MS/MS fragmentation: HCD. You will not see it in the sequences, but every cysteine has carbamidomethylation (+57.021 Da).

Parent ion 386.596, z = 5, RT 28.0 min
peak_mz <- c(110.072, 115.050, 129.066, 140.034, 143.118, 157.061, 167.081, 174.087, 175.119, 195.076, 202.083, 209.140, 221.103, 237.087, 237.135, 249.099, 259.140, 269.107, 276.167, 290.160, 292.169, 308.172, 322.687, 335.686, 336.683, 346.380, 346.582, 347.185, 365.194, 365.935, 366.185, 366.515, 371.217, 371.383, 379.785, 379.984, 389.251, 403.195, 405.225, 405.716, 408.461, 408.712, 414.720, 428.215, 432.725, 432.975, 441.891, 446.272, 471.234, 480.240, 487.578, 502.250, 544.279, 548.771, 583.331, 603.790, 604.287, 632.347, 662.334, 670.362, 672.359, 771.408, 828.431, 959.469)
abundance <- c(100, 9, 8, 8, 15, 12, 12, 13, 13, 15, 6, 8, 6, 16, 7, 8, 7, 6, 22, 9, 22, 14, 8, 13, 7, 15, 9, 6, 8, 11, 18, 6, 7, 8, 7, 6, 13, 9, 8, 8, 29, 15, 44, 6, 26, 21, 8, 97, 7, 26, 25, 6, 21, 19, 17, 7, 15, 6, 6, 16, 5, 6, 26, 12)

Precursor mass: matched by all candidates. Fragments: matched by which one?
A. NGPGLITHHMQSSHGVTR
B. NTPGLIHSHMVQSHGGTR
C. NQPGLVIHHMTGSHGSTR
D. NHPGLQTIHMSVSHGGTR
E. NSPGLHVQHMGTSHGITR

E
b and y ion matches: 2 for A, 2 for B, 2 for C, 3 for D and 20 for E.

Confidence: 0.99
Explained peaks: 110.072: imm(H); 446.272: y4; 414.720: y8++; 828.431: y8; 480.240: y9++; 487.578: y13+++; 276.167: y2; 292.169: y5++; 544.279: y15+++; 548.771: y10++; 366.185: y10+++; 583.331: y5; 670.362: y6; 604.287: y11-NH3++; 346.380: y16^5; 308.172: int GLH; 389.251: y3; 174.087: a2; 175.119: y1; 335.686: y6++; 959.469: y9; 346.582: y16^5 M+1; 365.194: int HVQ; 405.716: y8-H2O++; 405.225: int PGLH; 209.140: int HV-CO; 441.891: y12+++; 603.790: y11-H2O++; 471.234: y9-H2O++; 237.135: int HV; 259.140: y2-NH3; 771.408: y7; 269.107: int HM; 502.250: int HVQH; 632.347: int PGLHVQ; 202.083: b2; 662.334: y12++